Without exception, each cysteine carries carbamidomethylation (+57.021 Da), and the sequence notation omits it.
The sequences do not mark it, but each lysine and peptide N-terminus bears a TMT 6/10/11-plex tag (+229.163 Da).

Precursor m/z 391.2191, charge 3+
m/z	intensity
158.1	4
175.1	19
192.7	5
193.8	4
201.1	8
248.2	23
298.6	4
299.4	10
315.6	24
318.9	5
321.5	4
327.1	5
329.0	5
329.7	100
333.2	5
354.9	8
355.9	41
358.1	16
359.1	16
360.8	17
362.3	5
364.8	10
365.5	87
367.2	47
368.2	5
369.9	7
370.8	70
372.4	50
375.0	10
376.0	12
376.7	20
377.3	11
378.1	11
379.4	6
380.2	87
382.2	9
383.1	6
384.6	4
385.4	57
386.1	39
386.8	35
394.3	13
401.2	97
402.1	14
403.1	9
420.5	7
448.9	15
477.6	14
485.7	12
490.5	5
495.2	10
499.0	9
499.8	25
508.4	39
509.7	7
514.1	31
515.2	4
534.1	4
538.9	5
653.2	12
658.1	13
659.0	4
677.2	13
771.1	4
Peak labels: 158.1 y1-NH3; 175.1 y1; 201.1 y3++; 248.2 b2++; 329.7 b3++; 367.2 b1; 368.2 b1 isotope; 377.3 b4-H2O++; 385.4 p-H2O+++; 386.1 b4++; 401.2 y3; 402.1 y3 isotope; 495.2 b2; 514.1 y4; 515.2 y4 isotope; 658.1 b3; 659.0 b3 isotope; 677.2 y5
Ranked matches:
1. HQYLPER (0.98)
Elemental formula: C50[13C]4H83N14[15N]O14
Precursor mass error: +0.5 ppm
Matched intensity: 39%
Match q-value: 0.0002
Measured neutral mass: 1170.635 Da

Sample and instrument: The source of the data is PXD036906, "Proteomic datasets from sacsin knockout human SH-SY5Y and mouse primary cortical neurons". Sample: Mus musculus. Protein cleavage by trypsin. The spectra were recorded with CID fragmentation. MS2 resolution: low (0.5 m/z tolerance).